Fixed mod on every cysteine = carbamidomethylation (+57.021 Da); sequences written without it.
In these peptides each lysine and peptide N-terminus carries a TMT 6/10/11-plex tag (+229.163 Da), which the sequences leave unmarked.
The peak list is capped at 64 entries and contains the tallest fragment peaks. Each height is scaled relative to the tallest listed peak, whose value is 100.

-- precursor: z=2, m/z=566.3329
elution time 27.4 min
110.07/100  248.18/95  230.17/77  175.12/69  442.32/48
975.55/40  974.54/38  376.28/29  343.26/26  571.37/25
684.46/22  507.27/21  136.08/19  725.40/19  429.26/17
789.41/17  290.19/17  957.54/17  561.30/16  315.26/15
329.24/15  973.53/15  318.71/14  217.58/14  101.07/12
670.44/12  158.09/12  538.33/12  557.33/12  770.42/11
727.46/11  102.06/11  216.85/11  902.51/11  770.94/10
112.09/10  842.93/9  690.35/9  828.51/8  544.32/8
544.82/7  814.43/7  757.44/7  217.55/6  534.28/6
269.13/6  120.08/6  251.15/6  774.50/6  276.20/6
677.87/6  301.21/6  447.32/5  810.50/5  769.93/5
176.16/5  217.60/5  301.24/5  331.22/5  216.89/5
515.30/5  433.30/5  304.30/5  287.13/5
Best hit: LVEVGTER (almost certain, 99%)
Calculated mass: 1130.6498 Da | Error: +1.3 ppm | Matched intensity: 37% | Cleavages seen: 7 of 7 | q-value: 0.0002 | Order not shown by the fragments: none
Peak annotations:
110.07/100(unassigned)  248.18/95(unassigned)  230.17/77(whole tag)  175.12/69(y1)  442.32/48(b2)
975.55/40(unassigned)  974.54/38(unassigned)  376.28/29(unassigned)  343.26/26(b1)  571.37/25(b3)
684.46/22(unassigned)  507.27/21(unassigned)  136.08/19(unassigned)  725.40/19(unassigned)  429.26/17(unassigned)
789.41/17(y7)  290.19/17(unassigned)  957.54/17(b7)  561.30/16(y5)  315.26/15(a1)
329.24/15(unassigned)  973.53/15(unassigned)  318.71/14(unassigned)  217.58/14(unassigned)  101.07/12(unassigned)
670.44/12(b4)  158.09/12(y1-NH3)  538.33/12(unassigned)  557.33/12(precursor-H2O 2+)  770.42/11(unassigned)
727.46/11(b5)  102.06/11(E immonium)  216.85/11(unassigned)  902.51/11(unassigned)  770.94/10(unassigned)
112.09/10(R-NH3 immonium)  842.93/9(unassigned)  690.35/9(y6)  828.51/8(b6)  544.32/8(unassigned)
544.82/7(unassigned)  814.43/7(unassigned)  757.44/7(unassigned)  217.55/6(unassigned)  534.28/6(unassigned)
269.13/6(unassigned)  120.08/6(unassigned)  251.15/6(unassigned)  774.50/6(unassigned)  276.20/6(unassigned)
677.87/6(unassigned)  301.21/6(unassigned)  447.32/5(unassigned)  810.50/5(b6-H2O)  769.93/5(unassigned)
176.16/5(unassigned)  217.60/5(unassigned)  301.24/5(unassigned)  331.22/5(unassigned)  216.89/5(unassigned)
515.30/5(unassigned)  433.30/5(unassigned)  304.30/5(unassigned)  287.13/5(y2-NH3)

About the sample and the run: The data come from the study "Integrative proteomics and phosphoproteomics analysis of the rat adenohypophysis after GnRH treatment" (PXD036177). This one is from Rattus norvegicus. Conditions of this sample: material: adenohypophysis; multiplexed conditions: negative control and GnRH (gonadorelin) treated. The enzyme used for digestion was trypsin. Precursors were fragmented using HCD; instrument: Q Exactive HF.